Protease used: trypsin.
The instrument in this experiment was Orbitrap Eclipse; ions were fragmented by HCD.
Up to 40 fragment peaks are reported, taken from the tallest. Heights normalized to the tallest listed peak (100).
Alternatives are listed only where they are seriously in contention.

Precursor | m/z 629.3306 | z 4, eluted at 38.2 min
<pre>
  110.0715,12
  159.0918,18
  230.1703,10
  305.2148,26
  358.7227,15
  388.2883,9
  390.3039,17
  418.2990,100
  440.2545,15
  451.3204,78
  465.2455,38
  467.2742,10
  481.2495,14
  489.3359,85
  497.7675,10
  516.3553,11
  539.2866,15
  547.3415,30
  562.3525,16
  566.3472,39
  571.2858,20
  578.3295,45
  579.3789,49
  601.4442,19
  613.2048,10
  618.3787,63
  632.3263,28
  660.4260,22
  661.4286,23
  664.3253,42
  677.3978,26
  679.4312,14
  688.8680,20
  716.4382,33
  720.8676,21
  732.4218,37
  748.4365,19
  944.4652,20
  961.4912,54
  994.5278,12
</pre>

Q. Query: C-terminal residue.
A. Lysine, K.

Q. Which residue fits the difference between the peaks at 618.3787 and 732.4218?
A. Measured gap 114.0431 versus residue mass 114.0429: a match to asparagine (N).

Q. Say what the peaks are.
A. 451.3204 is y1 +K[+304.2071], 579.3789 is y2 +Q, 716.4382 is y3 +H, 358.7227 is y3^2+, 440.2545 is y4^2+ +Y, 994.5278 is y5 +D, 497.7675 is y5^2+, 571.2858 is y6^2+ +M[+15.9949], 664.3253 is y7^2+ +W, 720.8676 is y8^2+ +L, 418.2990 is b1 +[+304.2071]-I, 489.3359 is b2 +A, 618.3787 is b3 +E, 732.4218 is b4 +N, 961.4912 is b6 +ND, 562.3525 is y2-NH3, 539.2866 is y6-CH4SO^2+, 632.3263 is y7-CH4SO^2+, 688.8680 is y8-CH4SO^2+, 944.4652 is b6-NH3, 390.3039 is a1, 110.0715 is imm(H), 159.0918 is imm(W), 305.2148 is tag ion

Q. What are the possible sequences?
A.
  [+304.2071]-IAENNDLLWM[+15.9949]DYHQK[+304.2071] | secure